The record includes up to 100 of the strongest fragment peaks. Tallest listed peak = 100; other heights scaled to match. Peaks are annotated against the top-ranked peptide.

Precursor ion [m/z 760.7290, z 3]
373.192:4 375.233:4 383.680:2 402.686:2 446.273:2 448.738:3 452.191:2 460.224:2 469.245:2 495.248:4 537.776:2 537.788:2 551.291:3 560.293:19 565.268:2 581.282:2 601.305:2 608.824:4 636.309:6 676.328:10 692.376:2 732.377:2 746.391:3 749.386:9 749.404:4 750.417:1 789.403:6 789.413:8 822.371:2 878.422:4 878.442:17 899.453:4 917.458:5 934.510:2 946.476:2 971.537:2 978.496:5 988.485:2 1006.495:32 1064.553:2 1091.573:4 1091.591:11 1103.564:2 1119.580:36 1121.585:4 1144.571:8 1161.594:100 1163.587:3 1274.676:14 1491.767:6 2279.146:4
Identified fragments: 375.233: y3, 446.273: y4, 676.328: y6, 789.413: y7, 917.458: y8, 1064.553: y9, 1161.594: y10, 1274.676: y11, 452.191: b4, 565.268: b5, 636.309: b6, 749.386: b7, 878.442: b8, 1006.495: b9, 1119.580: b10, 560.293: b10^2, 608.824: b11^2, 1491.767: b13, 746.391: b13^2, 899.453: y8-18, 1144.571: y10-17, 1103.564: y19-17^2, 732.377: b7-17, 988.485: b9-18, 551.291: b10-18^2, 978.496: a9, 1091.591: a10
Candidate peptides:
- GQHEIALEQLPFQLDDASLR 0.99
Mods: none
Chemical formula: C100H158N28O33
Monoisotopic mass: 2279.1546 Da
Mass error: +4.6 ppm
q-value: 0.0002
Precursor neutral mass: 2279.165 Da
Order taken from the database: G1-E4, S18-R20

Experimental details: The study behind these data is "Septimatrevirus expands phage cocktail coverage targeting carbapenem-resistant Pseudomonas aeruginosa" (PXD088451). Digestion was done with trypsin. Recorded on timsTOF HT.